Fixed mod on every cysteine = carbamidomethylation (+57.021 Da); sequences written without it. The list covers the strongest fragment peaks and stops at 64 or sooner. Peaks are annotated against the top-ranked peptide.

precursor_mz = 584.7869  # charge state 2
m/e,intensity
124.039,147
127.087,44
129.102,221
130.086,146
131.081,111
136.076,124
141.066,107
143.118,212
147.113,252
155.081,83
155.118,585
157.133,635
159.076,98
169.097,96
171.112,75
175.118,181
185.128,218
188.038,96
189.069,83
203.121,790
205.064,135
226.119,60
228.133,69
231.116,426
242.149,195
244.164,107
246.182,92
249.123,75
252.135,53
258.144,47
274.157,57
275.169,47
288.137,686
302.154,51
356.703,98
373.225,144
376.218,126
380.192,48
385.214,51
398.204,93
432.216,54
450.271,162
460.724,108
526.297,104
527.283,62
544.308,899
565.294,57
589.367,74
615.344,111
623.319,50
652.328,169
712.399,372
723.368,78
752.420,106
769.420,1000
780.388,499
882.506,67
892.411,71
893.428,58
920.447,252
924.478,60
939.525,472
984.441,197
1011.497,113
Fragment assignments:
mz,ion
129.102,y1-H2O
130.086,y1-NH3
147.113,y1
157.133,a2
185.128,b2
242.149,b3
246.182,y2
376.218,y3-NH3
450.271,y4
565.294,y5
652.328,y6
723.368,y7
780.388,y8
920.447,y10-CH4SO
984.441,y10
Candidates:
1) ALGM[+15.9949]GASDGFVK: firm, 99%
Molecular formula: C50H81N13O17S; Calculated monoisotopic mass: 1167.5594 Da; Error: -0.1 ppm; Share of listed intensity explained: 27%; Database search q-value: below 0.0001; Organism: Cupriavidus metallidurans; Observed mass: 1167.559 Da; Stretches of unproven order: A1-L2, G9-F10
Likely interfering peptide: VMGIGPAPATQK/2 at m/z 585.32, with b2 231.116, y2 275.169, b3 288.137, y5 544.308, y6 615.344, y7 712.399, y8 769.420, y9 882.506, y10 939.525

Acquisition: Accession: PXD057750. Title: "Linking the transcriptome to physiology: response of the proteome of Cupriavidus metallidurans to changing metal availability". Source species: Cupriavidus metallidurans CH34. Recorded for this sample: medium: Tris-buffered mineral salt medium with sodium gluconate. Proteolysis: trypsin. Fragmentation was carried out by HCD, with Orbitrap Exploris 480 as the instrument.